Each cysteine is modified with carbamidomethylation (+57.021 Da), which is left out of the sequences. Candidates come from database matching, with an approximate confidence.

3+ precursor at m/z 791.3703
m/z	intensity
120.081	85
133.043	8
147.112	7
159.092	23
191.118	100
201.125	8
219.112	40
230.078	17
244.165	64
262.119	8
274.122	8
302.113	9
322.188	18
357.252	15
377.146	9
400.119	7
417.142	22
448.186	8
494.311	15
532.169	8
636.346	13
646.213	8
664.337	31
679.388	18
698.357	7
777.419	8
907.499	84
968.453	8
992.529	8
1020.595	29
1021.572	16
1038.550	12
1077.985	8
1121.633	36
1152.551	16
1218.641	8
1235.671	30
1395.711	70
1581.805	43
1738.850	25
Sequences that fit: {"AFNDWDDICNTLDLNAHLPK": "99%"}
Mods: only the fixed ones | Error: -0.5 ppm | Explained intensity: 81% | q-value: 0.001 | Species: Trichoplusia ni | Measured neutral mass: 2371.089 Da
Peak assignments: F immonium at 120.081 | C(cam) immonium at 133.043 | y1 at 147.112 | W immonium at 159.092 | a2 at 191.118 | b2 at 219.112 | int ND at 230.078 | y2 at 244.165 | int FN at 262.119 | int IC at 274.122 | int DW at 302.113 | int AHL at 322.188 | y3 at 357.252 | int FND at 377.146 | int DWD at 417.142 | b4 at 448.186 | y4 at 494.311 | int DWDD at 532.169 | y6 at 679.388 | y12^2+ at 698.357 | y8 at 907.499 | y9 at 1020.595 | y10 at 1121.633 | y11-17 at 1218.641 | y11 at 1235.671 | y12 at 1395.711 | y15 at 1738.850

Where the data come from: Species in the dataset: Spodoptera frugiperda and Trichoplusia ni. Recorded for this sample: strain: High Five; material: cells; extract: tryptic peptides, high pH reversed-phase prefractionated; method: MaxQuant Andromeda peak list, HCD FTMS. Digestion enzyme: trypsin. Peaks come from MaxQuant's processed lists, in which most multiply charged fragments are given as 1+.